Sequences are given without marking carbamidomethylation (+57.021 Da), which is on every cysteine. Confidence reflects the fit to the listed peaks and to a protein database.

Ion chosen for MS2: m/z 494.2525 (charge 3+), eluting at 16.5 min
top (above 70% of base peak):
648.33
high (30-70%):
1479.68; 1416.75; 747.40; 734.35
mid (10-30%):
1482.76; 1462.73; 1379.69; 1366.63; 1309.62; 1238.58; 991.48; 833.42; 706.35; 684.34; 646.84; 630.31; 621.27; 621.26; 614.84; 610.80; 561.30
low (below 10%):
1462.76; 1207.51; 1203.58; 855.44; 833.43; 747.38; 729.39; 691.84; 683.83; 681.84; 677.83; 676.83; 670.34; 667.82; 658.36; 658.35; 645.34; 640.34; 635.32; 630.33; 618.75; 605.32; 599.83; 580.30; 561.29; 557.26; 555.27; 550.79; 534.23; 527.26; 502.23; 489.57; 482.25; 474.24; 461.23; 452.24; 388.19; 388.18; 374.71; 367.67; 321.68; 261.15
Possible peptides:
1. TSM[Oxidation]REIVSGKDNK (0.99)
PTMs: oxidation on M3
Molecular formula: C59H105N19O23S
Calculated monoisotopic mass: 1479.7351 Da
Mass error: +0.4 ppm
Explained intensity: 44%
Bonds covered: 8 of 12
Order not fixed by the main ion series: M3-E5, G9-D11
Ion assignments:
  261.15 y_2+
  367.67 b_6++
  561.30 y_5+
  610.80 b_11++
  621.27 b_5+
  630.33 y_6-H2O+
  646.84 y_11++
  648.33 y_6+
  667.82 b_12++
  681.84 y_12-NH3++
  729.39 y_7-H2O+
  734.35 b_6+
  747.40 y_7+
  833.42 b_7+
  1203.58 b_11-NH3+
  1379.69 y_12+

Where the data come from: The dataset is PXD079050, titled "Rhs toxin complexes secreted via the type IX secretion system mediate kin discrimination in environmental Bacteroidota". This one is from Chryseobacterium nematophagum. Sample details: material: culture supernatant (secreted proteins); genotype: wild type; time: overnight culture; extract: TCA precipitation. Digestion protease: trypsin. Measured on timsTOF HT.